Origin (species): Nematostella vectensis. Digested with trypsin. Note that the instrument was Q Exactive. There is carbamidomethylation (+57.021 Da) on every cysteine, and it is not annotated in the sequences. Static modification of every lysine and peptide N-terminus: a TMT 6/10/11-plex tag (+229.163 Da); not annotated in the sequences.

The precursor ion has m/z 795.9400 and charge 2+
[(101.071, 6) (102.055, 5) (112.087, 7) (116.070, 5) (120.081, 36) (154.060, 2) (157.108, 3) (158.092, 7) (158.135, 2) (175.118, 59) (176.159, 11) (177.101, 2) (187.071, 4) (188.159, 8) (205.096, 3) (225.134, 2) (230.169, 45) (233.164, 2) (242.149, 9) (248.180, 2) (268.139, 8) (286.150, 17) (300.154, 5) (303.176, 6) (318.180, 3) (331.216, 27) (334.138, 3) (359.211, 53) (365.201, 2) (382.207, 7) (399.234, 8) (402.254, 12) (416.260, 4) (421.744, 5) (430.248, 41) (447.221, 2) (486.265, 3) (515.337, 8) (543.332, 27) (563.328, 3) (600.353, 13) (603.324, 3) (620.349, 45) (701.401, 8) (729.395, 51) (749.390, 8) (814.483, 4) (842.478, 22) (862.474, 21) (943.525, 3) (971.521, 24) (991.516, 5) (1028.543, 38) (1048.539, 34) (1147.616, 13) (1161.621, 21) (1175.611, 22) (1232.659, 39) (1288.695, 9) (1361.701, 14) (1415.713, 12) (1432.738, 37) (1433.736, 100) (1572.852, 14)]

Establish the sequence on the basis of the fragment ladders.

Precursor (2+) at m/z 795.9400: neutral mass 1589.865 Da.

y ladder, read from the C-terminal end, beginning with water plus a proton (19.018):
y1 175.118: +156.100 = R
y2 303.176: +128.058 = Q
y3 416.260: +113.084 = L/I
y4 563.328: +147.068 = F
y5 620.349: +57.021 = G
y6 749.390: +129.041 = E
y7 862.474: +113.084 = L/I
y8 991.516: +129.042 = E
y9 1048.539: +57.023 = G
y10 1161.621: +113.082 = L/I
y11 1232.659: +71.038 = A
Last y ion to MH+: 358.21 = E with the terminal +229.16

Starting from a proton (1.007), the b series reads from the N-terminus:
b1 359.211: +358.204 = E with the terminal +229.16
b2 430.248: +71.037 = A
b3 543.332: +113.084 = L/I
b4 600.353: +57.021 = G
b5 729.395: +129.042 = E
b6 842.478: +113.083 = L/I
b7 971.521: +129.043 = E
b8 1028.543: +57.022 = G
b9 1175.611: +147.068 = F
b10 1288.695: +113.084 = L/I
Step from the final b ion to the whole peptide (MH+ - H2O): 284.17 = a gap (could be Q + R, in either order)

Peptide: EALGEIEGFLQR | calculated mass: 1589.862 Da. The ladders do not distinguish L from I.

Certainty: firm, 99%
Peak assignments: {"175.12": "y1", "303.18": "y2", "416.26": "y3", "563.33": "y4", "620.35": "y5", "749.39": "y6", "862.47": "y7", "991.52": "y8", "1048.54": "y9", "1161.62": "y10", "1232.66": "y11", "359.21": "b1", "430.25": "b2", "543.33": "b3", "600.35": "b4", "729.40": "b5", "842.48": "b6", "971.52": "b7", "1028.54": "b8", "1175.61": "b9", "1288.70": "b10", "157.11": "y1-H2O", "158.09": "y1-NH3", "286.15": "y2-NH3", "399.23": "y3-NH3", "603.32": "y5-NH3", "331.22": "a1", "402.25": "a2", "515.34": "a3", "701.40": "a5", "814.48": "a6", "943.53": "a7", "1147.62": "a9", "177.10": "GF-CO internal", "187.07": "GE internal", "205.10": "GF internal", "242.15": "LQ internal", "300.15": "LGE internal", "318.18": "GFL internal", "334.14": "EGF internal", "447.22": "IEGF internal", "101.07": "immonium Q", "102.06": "immonium E", "112.09": "immonium R-NH3", "120.08": "immonium F", "230.17": "cleaved tag"}